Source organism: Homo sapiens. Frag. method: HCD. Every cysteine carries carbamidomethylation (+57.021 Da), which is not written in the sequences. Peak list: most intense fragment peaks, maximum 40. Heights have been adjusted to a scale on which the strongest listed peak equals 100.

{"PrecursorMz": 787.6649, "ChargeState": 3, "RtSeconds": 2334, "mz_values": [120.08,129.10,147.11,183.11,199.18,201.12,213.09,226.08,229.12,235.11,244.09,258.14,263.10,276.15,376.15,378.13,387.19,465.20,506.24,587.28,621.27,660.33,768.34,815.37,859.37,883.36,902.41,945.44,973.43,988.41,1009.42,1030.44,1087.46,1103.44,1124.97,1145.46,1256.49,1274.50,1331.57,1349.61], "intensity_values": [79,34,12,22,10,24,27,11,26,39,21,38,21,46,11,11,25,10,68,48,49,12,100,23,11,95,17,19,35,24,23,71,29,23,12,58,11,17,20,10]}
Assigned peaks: 147.11 y1 +K, 276.15 y2 +E, 506.24 y4 +TE, 621.27 y5 +D, 768.34 y6 +F, 883.36 y7 +D, 1030.44 y8 +F, 1145.46 y9 +D, 1274.50 y10 +E, 1009.42 y17++, 229.12 b2 +ID, 587.28 b5 +DSR, 815.37 b7 +PM, 902.41 b8 +S, 973.43 b9 +A, 1331.57 b12 +NED, 129.10 y1-H2O, 258.14 y2-H2O, 387.19 y3-H2O, 1256.49 y10-H2O, 201.12 a2, 945.44 a9, 226.08 int. NE-H2O, 235.11 int. DF-CO, 244.09 int. NE, 263.10 int. DF, 378.13 int. DFD, 120.08 immonium F
Likeliest peptide: IDDSRPMSANEDFDFDTEEK
Estimated probability: 0.99
Chemical formula: C98H145N25O41S
Monoisotopic mass: 2359.9751 Da
Matched intensity: 84%
Protein's organism: Homo sapiens
Observed mass: 2359.973 Da